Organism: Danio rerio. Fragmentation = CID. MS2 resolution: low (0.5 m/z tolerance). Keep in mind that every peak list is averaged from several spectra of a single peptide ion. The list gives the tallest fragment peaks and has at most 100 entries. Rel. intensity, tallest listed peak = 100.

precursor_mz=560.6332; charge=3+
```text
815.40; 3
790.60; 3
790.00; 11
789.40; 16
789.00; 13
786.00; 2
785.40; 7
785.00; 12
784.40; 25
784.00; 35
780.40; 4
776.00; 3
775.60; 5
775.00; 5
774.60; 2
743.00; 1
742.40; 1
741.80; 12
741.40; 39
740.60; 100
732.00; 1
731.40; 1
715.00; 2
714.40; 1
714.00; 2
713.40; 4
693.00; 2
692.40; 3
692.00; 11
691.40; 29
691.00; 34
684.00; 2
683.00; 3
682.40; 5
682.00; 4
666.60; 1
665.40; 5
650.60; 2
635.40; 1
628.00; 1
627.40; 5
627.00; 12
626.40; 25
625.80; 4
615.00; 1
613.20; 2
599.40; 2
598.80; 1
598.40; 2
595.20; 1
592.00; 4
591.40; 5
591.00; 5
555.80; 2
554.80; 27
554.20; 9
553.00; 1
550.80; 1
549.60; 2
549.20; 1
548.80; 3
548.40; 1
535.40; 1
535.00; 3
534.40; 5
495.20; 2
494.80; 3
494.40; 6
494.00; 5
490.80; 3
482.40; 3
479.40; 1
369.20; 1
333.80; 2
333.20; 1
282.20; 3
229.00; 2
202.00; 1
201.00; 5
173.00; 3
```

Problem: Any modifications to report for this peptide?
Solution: No.

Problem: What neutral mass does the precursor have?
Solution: Subtract 1.00728 from the m/z and multiply the result by 3: 1678.878 Da.

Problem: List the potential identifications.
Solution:
1. LSVEALSSLDGEFKGK (99%)

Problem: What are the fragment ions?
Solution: 201.00 (b2), 282.20 (b3-H2O), 490.80 (y9²⁺), 534.40 (y10²⁺), 554.80 (precursor-H2O³⁺), 591.00 (y11²⁺), 626.40 (y12²⁺), 665.40 (y6), 666.60 (y6 M+1), 691.00 (y13²⁺), 740.60 (y14²⁺), 780.40 (y7), 784.00 (y15²⁺)

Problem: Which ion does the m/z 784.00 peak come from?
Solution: Assignment for m/z 784.00: y15²⁺, i.e. the last 15 residues (SVEALSSLDGEFKGK), charge 2+.

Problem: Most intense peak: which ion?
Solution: At m/z 740.60: y14²⁺, corresponding to the last 14 residues (VEALSSLDGEFKGK), charge 2+.

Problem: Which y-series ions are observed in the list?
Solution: y6, y7, y9, y10, y11, y12, y13, y14 and y15.

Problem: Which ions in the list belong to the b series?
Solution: b2.